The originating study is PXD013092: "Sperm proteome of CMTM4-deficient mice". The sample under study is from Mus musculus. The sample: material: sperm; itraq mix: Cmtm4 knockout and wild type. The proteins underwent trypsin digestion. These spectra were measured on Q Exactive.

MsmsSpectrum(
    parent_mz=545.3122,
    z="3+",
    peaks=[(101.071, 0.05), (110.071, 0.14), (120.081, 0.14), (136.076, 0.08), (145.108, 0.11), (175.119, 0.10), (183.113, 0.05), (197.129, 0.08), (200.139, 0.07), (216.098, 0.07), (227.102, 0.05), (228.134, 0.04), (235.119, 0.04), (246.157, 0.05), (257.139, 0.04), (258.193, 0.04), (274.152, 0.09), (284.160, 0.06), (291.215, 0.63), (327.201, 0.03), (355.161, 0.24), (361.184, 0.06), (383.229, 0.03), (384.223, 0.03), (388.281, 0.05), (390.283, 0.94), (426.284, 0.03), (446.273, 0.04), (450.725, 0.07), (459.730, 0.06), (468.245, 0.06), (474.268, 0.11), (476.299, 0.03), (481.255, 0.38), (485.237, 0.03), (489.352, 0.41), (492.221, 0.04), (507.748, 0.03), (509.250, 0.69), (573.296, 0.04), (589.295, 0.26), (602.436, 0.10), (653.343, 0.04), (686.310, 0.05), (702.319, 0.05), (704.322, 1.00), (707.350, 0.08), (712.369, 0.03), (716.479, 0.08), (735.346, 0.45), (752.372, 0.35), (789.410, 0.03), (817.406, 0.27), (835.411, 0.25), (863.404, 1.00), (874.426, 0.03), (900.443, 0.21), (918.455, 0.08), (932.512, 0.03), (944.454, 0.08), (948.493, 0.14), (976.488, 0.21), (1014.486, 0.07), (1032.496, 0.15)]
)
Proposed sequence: [+144.1021]-ESLDDLTNLVVK[+144.1021] [confident]
PTMs: an iTRAQ 4-plex tag on the N-terminus and an iTRAQ 4-plex tag on K12
Chemical formula: C66[13C]6H124N16[15N]2O24
Calculated mass: 1632.9178 Da
Error: -1.8 ppm
Share of listed intensity explained: 48%
Bond coverage: 11 of 11
Observed mass: 1632.915 Da
Peaks accounted for:
291.215  y1
390.283  y2
489.352  y3
602.436  y4
716.479  y5
274.152  b1
361.184  b2
474.268  b3
589.295  b4
704.322  b5
817.406  b6
918.455  b7
1032.496  b8
686.310  b5-H2O
900.443  b7-H2O
1014.486  b8-H2O
246.157  a1
446.273  a3
789.410  a6
200.139  internal-NL-CO
216.098  internal-TN
228.134  internal-NL
327.201  internal-NLV
145.108  tag ion